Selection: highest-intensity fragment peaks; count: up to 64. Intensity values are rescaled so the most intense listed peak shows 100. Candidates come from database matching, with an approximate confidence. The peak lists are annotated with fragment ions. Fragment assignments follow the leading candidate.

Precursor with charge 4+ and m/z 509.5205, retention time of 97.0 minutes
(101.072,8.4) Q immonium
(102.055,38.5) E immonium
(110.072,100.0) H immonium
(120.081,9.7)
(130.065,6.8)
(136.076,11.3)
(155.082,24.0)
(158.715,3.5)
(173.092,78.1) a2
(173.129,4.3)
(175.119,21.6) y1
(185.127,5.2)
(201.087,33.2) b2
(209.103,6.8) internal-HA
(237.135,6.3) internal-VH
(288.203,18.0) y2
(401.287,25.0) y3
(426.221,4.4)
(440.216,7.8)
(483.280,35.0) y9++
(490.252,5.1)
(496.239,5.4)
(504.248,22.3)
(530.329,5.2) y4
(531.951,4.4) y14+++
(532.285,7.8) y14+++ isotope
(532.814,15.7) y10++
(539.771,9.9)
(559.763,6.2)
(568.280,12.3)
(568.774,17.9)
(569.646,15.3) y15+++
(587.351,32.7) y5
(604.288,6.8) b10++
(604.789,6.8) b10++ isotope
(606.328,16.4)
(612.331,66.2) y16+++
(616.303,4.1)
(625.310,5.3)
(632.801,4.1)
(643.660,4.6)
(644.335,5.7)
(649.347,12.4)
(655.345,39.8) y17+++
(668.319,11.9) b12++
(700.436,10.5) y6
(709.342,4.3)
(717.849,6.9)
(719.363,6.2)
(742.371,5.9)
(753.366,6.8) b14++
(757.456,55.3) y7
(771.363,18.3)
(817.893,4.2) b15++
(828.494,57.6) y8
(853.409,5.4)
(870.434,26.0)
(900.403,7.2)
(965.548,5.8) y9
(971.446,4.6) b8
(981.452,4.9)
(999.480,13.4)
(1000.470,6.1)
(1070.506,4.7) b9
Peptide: AEQLRDEEVHAGLGELLR (99%)
Modified residues: none; Calculated mass: 2034.0494 Da; Intensity explained: 70%; Protein: Serpin H1 (SERPINH1, P50454); Location: 99-116; Organism: Homo sapiens; Order taken from the database: R5-E8

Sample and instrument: The material is from Homo sapiens. Ion dissociation was performed by HCD.